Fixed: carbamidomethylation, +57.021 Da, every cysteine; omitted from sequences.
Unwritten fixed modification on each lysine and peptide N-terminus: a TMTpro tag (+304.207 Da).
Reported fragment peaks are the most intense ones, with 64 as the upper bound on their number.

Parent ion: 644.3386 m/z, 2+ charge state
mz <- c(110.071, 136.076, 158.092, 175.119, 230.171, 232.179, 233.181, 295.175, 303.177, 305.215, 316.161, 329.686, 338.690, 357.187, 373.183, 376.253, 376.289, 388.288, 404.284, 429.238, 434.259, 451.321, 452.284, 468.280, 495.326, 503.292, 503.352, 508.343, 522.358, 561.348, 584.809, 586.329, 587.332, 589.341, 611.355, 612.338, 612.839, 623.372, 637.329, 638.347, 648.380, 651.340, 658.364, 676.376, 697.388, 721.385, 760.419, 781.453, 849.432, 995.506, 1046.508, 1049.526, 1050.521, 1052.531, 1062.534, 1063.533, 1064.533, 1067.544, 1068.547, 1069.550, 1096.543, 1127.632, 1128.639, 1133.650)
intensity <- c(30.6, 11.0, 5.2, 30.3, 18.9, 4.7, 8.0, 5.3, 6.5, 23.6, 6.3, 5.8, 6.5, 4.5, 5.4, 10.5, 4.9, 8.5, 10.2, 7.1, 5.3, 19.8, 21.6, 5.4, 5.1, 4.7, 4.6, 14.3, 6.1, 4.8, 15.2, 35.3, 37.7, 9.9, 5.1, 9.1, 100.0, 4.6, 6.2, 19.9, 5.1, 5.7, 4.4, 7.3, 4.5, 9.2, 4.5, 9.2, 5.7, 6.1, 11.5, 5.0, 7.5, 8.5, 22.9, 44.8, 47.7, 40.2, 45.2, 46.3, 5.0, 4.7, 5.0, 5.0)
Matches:
1) AFDM(ox)ISQR (confidence 90%)
Mods: oxidation on M4; Precursor error: +1.0 ppm; Intensity explained: 18%; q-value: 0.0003; Protein match: PDZ domain-containing protein GIPC1 (GIPC1, O14908); Species: Homo sapiens; Order not fixed by the main ion series: F2-D3, I5-S6
Peak assignments:
175.119: y1+
303.177: y2+
503.292: y4+
376.253: b1+
638.347: b3+
158.092: y1-NH3+
373.183: y3-NH3+
586.329: y5-CH4SO+
721.385: b4-CH4SO+
495.326: a2+
612.338: precursor-CH4SO++
305.215: intact tag

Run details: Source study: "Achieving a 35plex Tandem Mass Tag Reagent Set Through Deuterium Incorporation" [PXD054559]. Sample origin: Homo sapiens. enzyme=trypsin. The fragments were produced by HCD.